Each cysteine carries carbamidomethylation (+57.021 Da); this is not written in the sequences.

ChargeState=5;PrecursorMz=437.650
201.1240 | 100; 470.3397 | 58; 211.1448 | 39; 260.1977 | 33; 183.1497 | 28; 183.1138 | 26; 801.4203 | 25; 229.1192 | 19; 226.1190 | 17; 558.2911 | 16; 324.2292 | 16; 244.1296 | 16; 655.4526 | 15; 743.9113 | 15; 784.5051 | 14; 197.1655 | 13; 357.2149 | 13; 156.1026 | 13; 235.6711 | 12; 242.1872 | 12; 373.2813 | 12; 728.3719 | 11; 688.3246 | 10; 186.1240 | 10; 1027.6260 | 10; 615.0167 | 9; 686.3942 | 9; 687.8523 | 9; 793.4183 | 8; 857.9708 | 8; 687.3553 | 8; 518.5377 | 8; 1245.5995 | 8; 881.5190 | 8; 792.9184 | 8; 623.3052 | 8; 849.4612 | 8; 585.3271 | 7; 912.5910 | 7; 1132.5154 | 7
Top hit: LDIKLDSEDKDKEGKPLLK, probability 0.99
Mods: none
Explained intensity: 73%
Bonds covered: 12 of 18
Species: Homo sapiens
Precursor neutral mass: 2183.214 Da
Labelled peaks:
  183.1497 int PL-28
  186.1240 int GK
  201.1240 a2
  211.1448 int PL
  229.1192 b2
  235.6711 y4^2
  242.1872 y2-18
  244.1296 int DK
  260.1977 y2
  324.2292 int PLL
  357.2149 int DIK
  373.2813 y3
  470.3397 y4
  615.0167 y16^3
  655.4526 y6
  743.9113 y13^2
  784.5051 y7
  792.9184 y14-17^2
  793.4183 y14-17^2+i
  801.4203 y14^2
  849.4612 y15-17^2
  857.9708 y15^2
  912.5910 y8
  1027.6260 y9

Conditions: Taxon: Homo sapiens. Experimental condition: material: cultured colon cancer cells; method: Q Exactive LC-MS/MS. Digestion of the proteins employed trypsin. Fragmented by HCD.